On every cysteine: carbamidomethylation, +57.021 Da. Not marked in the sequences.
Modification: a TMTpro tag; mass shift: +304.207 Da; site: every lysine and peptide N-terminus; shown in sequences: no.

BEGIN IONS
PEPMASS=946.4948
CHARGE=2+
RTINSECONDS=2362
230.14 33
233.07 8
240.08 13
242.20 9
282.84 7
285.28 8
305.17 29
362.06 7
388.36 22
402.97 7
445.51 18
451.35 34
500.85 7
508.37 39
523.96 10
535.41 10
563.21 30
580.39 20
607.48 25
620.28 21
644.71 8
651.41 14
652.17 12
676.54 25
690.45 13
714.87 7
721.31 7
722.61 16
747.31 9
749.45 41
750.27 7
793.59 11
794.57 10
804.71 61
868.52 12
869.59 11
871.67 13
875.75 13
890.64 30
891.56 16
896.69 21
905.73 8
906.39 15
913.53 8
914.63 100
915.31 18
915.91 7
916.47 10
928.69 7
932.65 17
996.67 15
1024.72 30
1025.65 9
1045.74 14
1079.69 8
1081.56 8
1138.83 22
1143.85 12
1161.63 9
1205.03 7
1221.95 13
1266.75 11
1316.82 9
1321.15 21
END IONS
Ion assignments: 451.35 y1, 508.37 y2, 607.48 y3, 996.67 y7, 620.28 b3, 749.45 b4, 1024.72 b6, 1081.56 b7, 793.59 y5-H2O, 721.31 a4, 868.52 y6 or a5, 750.27 b4 isotope, 1025.65 b6 isotope
Candidate peptides: {"GEEEFQGGM(ox)VGK": 0.90}
Mods: oxidation on M9
Chemical formula: C69[13C]14H132N16[15N]4O27S
Precursor error: +5.7 ppm
Intensity explained: 24%
Backbone bonds with an ion: 8 of 11
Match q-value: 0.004
From protein: Protocadherin Fat 2 (Fat2, Q5F226)

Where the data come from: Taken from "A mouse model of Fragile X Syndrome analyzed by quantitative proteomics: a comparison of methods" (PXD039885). The sample was taken from Mus musculus. Recorded for this sample: material: cerebellum; tmt mix: wild type and Fmr1 knockout. Protease used: trypsin. Fragment spectra were generated by HCD and measured on Orbitrap Eclipse. Fragment masses are of low resolution, good to about 0.5 m/z.